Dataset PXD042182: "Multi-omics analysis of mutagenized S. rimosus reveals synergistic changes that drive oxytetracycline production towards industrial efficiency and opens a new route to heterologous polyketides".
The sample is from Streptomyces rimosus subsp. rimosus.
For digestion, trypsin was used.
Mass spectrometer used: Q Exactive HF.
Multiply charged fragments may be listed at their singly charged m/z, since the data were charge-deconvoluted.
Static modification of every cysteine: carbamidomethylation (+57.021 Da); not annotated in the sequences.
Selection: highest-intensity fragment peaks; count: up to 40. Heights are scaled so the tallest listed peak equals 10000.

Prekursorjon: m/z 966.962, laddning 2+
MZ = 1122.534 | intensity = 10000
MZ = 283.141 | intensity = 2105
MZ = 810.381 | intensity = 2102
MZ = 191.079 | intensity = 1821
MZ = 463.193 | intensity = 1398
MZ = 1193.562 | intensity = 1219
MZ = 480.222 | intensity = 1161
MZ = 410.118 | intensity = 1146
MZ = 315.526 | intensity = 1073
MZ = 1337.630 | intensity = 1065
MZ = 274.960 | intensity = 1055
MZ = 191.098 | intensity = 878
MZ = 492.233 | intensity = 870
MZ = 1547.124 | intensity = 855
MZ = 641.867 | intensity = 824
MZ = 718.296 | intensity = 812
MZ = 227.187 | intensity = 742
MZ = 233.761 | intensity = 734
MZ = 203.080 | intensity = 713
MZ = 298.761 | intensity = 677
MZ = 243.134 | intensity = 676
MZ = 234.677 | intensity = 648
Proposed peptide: ELAPANGSAPSSSSNVSTEK (0.90)
PTMs: none | Protein: ATP-dependent zinc metalloprotease FtsH (ftsH1, A0ABY3Z1S7) | Residues: 641-660 | Observed mass: 1931.909 Da
Matched peaks:
b2: 243.134
internal PAN: 283.141
y17 2+: 810.381
y11: 1122.534
y12: 1193.562
y14: 1337.630